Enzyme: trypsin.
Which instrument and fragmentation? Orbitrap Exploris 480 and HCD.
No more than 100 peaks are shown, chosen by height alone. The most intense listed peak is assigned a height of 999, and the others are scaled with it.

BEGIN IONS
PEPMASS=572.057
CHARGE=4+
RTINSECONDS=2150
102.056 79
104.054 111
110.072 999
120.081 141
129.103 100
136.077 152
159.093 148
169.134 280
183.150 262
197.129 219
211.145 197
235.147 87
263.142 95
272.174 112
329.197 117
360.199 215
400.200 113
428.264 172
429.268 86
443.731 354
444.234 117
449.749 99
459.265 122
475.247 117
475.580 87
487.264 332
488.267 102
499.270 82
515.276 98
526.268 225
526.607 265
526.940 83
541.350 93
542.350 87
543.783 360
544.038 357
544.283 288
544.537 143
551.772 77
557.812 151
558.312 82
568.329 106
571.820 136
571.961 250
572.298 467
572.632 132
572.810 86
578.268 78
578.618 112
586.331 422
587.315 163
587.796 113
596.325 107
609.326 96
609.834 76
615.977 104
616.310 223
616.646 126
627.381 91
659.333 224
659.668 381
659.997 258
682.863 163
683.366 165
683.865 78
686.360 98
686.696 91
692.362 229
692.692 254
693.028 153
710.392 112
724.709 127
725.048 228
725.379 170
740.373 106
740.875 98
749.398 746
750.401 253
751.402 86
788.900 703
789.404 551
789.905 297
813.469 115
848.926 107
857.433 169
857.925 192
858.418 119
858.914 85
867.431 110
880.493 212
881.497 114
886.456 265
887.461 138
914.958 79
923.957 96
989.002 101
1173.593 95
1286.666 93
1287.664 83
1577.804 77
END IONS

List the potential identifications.
LPVYVHPDFFALHYVSQPR 99%

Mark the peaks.
110.072 = imm H; 120.081 = imm F; 136.077 = imm Y; 169.134 = PV-CO internal; 183.150 = a2+; 197.129 = PV internal; 211.145 = b2+; 235.147 = VY-CO internal; 263.142 = VY internal; 272.174 = y2+; 400.200 = YVH internal; 443.731 = y7++; 444.234 = y7++ isotope; 459.265 = PVYV internal; 487.264 = y4+; 488.267 = y4+ isotope; 499.270 = VYVH internal; 526.268 = y13+++; 526.607 = y13+++ isotope; 526.940 = y13+++ 2nd isotope; 543.783 = y18++++; 544.038 = y18++++ isotope; 544.283 = y18++++ 2nd isotope; 544.537 = y18++++ 3rd isotope; 568.329 = y5-H2O+; 586.331 = y5+; 596.325 = PVYVH internal; 609.326 = y10++; 659.333 = y16+++; 659.668 = y16+++ isotope; 659.997 = y16+++ 2nd isotope; 682.863 = y11++; 683.366 = y11++ isotope; 683.865 = y11++ 2nd isotope; 692.362 = y17+++; 692.692 = y17+++ isotope; 693.028 = y17+++ 2nd isotope; 724.709 = y18+++; 725.048 = y18+++ isotope; 725.379 = y18+++ 2nd isotope; 740.373 = y12++; 740.875 = y12++ isotope; 749.398 = y6+; 750.401 = y6+ isotope; 751.402 = y6+ 2nd isotope; 788.900 = y13++; 789.404 = y13++ isotope; 789.905 = y13++ 2nd isotope; 848.926 = y14-NH3++; 857.433 = y14++; 886.456 = y7+; 887.461 = y7+ isotope; 1286.666 = b11+; 1287.664 = b11+ isotope